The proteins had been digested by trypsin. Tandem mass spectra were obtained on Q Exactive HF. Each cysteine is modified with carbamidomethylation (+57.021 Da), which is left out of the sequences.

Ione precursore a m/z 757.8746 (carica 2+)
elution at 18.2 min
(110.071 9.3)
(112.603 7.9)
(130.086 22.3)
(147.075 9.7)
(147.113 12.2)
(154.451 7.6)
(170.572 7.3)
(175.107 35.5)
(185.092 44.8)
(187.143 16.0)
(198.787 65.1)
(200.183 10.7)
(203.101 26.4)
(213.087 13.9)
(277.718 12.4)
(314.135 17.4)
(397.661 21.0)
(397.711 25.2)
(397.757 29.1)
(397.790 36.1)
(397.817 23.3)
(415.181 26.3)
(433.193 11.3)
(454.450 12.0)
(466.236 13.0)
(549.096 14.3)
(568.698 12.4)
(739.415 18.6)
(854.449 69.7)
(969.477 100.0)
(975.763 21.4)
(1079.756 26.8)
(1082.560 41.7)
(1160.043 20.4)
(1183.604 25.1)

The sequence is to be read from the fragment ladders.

Precursor m/z = 757.8746, charge = 2+, neutral mass = 1513.735 Da.

The y series goes from the C-terminus, and its starting value is water plus a proton (19.018):
y1 147.113: +128.095 = K
y 739.415: +592.302 = a gap (residues unknown)
y 854.449: +115.034 = D
y 969.477: +115.028 = perhaps D
y 1082.560: +113.083 = L/I
y 1183.604: +101.044 = T
Going from the last y ion to the whole peptide (MH+): 331.14 = a gap (residues unknown)

The b ions, taken from the N-terminus, build up from a proton (1.007):
b2 203.101: +202.094 = possibly A + M, or T + T
b4 433.193: +230.092 = possibly E + T, or M + V

From b 203.101, y 1183.604 and the neutral mass: 129.04 = E

Result: (202.094 Da)ETL(115.028 Da)D(592.302 Da)K, incomplete where a mass is shown. L = Leu or Ile.

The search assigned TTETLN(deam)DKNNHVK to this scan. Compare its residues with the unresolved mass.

202.094 Da is TT, whose residues add up to 202.095.
115.028 Da is N(deam), whose residues add up to 115.027.
592.302 Da is KNNHV, whose residues add up to 592.308.
The whole peptide comes to 1513.737 Da, against 1513.735 measured.

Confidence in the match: 0.99
Peak annotations: y8+ = 969.48; y7+ = 854.45; b2-H2O+ = 185.09; y9+ = 1082.56; a2+ = 175.11; b2+ = 203.10; b4-H2O+ = 415.18; y10+ = 1183.60; y1-NH3+ = 130.09; y6+ = 739.42; b3-H2O+ = 314.14; y1+ = 147.11; b4+ = 433.19; imm(H) = 110.07